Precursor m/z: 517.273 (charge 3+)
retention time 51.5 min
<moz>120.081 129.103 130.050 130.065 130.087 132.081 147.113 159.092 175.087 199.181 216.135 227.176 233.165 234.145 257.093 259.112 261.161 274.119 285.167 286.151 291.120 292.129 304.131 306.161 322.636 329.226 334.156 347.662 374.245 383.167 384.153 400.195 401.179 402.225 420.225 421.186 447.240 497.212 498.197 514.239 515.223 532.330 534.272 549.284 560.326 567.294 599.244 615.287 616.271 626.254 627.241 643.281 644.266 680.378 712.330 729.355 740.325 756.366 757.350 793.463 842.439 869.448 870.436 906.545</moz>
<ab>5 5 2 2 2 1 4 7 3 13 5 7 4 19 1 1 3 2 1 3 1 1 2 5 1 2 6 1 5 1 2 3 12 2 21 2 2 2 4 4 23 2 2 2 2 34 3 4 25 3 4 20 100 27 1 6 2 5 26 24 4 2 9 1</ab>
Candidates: {"RQ(+0.98)DNEILIFWSK": 0.75, "RQDN(+0.98)EILIFWSK": 0.25}
Localization is not certain.
Protein match: C-reactive protein (CRP, P02741) | Measured neutral mass: 1548.797 Da
Interpreted peaks (first sequence):
m/z 644.266: b5
m/z 567.294: y4
m/z 680.378: y5
m/z 757.350: b6
m/z 616.271: a5
m/z 793.463: y6
m/z 515.223: b4
m/z 420.225: y3
m/z 234.145: y2
m/z 199.181: internal-IL-CO
m/z 401.179: b3
m/z 870.436: b7
m/z 159.092: Imm-W
m/z 227.176: internal-IL
m/z 729.355: a6
m/z 334.156: internal-FW
m/z 120.081: Imm-F
m/z 129.103: y1-H2O
m/z 306.161: internal-FW-CO
m/z 374.245: internal-LIF
m/z 216.135: y2-H2O
m/z 627.241: b5-NH3
m/z 498.197: b4-NH3
m/z 233.165: internal-IF-CO
m/z 147.113: y1
m/z 842.439: a7
m/z 626.254: b5-H2O
m/z 286.151: b2
m/z 261.161: internal-IF
m/z 447.240: internal-IFW
m/z 560.326: internal-LIFW
m/z 421.186: internal-FWS
m/z 549.284: y4-H2O
m/z 130.087: y1-NH3
m/z 534.272: internal-IFWS
m/z 497.212: b4-H2O
m/z 740.325: b6-NH3
m/z 274.119: internal-WS
m/z 384.153: b3-NH3
m/z 383.167: b3-H2O
m/z 906.545: y7
m/z 322.636: b5++

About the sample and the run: Species of origin: Homo sapiens. The peptides come from proteins digested with trypsin. Fragmentation was done with HCD.